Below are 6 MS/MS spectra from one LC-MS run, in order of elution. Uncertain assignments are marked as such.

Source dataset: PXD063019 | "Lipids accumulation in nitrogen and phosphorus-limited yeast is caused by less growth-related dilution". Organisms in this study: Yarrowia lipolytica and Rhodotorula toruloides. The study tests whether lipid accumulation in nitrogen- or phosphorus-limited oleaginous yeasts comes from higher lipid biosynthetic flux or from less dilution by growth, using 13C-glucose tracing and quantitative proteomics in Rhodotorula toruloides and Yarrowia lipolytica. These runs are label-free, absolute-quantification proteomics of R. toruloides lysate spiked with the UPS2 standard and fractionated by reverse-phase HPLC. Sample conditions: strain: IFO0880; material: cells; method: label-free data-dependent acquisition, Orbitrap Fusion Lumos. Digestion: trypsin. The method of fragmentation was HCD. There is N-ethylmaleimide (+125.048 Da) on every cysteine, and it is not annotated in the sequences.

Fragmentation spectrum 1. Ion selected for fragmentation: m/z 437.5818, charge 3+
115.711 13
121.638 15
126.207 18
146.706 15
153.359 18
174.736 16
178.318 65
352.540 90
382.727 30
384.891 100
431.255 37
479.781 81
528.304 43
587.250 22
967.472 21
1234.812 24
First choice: SAPPPPPPAPARR
Confidence: high, 90%
Close rivals: -
Bond coverage: 5 of 12
Ions assigned: [(352.540, "y10+++"), (382.727, "y7++"), (384.891, "y11+++"), (431.255, "y8++"), (479.781, "y9++"), (528.304, "y10++")]

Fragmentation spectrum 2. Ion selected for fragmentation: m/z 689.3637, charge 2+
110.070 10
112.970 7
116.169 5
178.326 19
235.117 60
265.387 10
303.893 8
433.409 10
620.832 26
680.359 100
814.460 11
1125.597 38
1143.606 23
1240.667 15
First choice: HPTVEAALAAQNR
Confidence: high, 85%
Close rivals: something unlisted [very low, 15%]
Bond coverage: 2 of 12
Ions assigned: [(110.070, "imm. H"), (235.117, "b2"), (620.832, "y12++"), (680.359, "parent-H2O++"), (1125.597, "y11-H2O"), (1143.606, "y11"), (1240.667, "y12")]

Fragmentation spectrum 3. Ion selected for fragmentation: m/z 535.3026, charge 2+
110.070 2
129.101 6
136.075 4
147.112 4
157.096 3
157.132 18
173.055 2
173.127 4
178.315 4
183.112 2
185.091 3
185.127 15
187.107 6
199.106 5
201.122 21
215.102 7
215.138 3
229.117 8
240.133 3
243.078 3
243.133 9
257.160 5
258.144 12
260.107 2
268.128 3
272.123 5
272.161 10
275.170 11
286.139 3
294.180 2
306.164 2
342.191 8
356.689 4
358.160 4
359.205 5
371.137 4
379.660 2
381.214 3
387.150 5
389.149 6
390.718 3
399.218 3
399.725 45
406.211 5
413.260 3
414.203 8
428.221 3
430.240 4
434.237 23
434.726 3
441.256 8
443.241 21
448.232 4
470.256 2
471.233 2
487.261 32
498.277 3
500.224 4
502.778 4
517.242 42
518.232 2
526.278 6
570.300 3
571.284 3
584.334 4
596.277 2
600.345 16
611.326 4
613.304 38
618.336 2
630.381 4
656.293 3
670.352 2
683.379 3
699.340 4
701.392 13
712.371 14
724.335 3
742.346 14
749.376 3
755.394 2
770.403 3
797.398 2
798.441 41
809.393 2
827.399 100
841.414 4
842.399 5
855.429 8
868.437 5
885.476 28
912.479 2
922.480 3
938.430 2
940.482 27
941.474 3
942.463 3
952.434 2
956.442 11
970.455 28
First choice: ALSPTLGASPR
Confidence: very high, 99%
Close rivals: -
Bond coverage: 7 of 10
Ions assigned: [(157.132, "a2"), (185.127, "b2"), (268.128, "internal-SPT-H2O"), (272.161, "b3"), (286.139, "internal-SPT"), (342.191, "y7-H2O++"), (359.205, "y3"), (390.718, "y8-H2O++"), (399.725, "y8++"), (430.240, "y4"), (434.237, "y9-H2O++"), (434.726, "y9-NH3++"), (443.241, "y9++"), (470.256, "b5"), (487.261, "y5"), (600.345, "y6"), (683.379, "y7-H2O"), (701.392, "y7"), (885.476, "y9")]

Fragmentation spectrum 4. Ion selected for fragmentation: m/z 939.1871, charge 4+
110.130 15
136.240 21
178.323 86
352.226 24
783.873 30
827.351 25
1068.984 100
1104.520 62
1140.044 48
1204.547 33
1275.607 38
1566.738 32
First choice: TATTATDRVEASAAEAAGEQQQPQDHTLGDIQEADK
Confidence: low, 60%
Close rivals: something unlisted [low, 40%]
Ions assigned: [(783.873, "y14++"), (1068.984, "y19++"), (1104.520, "y20++"), (1140.044, "y21++"), (1204.547, "y22++"), (1275.607, "b13"), (1566.738, "y14")]

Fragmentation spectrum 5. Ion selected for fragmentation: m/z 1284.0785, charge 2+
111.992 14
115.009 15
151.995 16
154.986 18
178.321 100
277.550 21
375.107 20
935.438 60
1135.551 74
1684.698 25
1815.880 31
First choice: DACSYSPAAAEGAITVGASTISDER
Confidence: low, 60%
Close rivals: something unlisted [low, 40%]
Ions assigned: [(935.438, "y9"), (1135.551, "y11"), (1815.880, "y19")]

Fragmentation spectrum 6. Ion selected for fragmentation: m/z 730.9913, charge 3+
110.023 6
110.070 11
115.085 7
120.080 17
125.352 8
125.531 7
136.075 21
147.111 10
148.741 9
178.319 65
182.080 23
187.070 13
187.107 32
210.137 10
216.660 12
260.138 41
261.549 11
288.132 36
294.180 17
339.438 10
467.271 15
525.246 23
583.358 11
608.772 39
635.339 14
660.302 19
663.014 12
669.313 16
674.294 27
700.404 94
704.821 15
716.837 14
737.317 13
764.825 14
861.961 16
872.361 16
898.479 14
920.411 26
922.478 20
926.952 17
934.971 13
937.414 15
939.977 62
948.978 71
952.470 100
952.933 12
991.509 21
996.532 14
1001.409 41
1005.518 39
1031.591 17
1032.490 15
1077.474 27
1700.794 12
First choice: TWFLDHNYIEAM[+15.9949]NDMFK
Confidence: low, 50%
Close rivals: TWFLDHNYIEAMNDM[+15.9949]FK [low, 40%]
The peaks do not settle the modification site.
Ions assigned for the first candidate: [(110.070, "imm. H"), (120.080, "imm. F"), (136.075, "imm. Y"), (147.111, "y1"), (260.138, "a2"), (288.132, "b2"), (294.180, "y2"), (660.302, "b10++"), (764.825, "y12++"), (872.361, "y7"), (1001.409, "y8"), (1077.474, "b8")]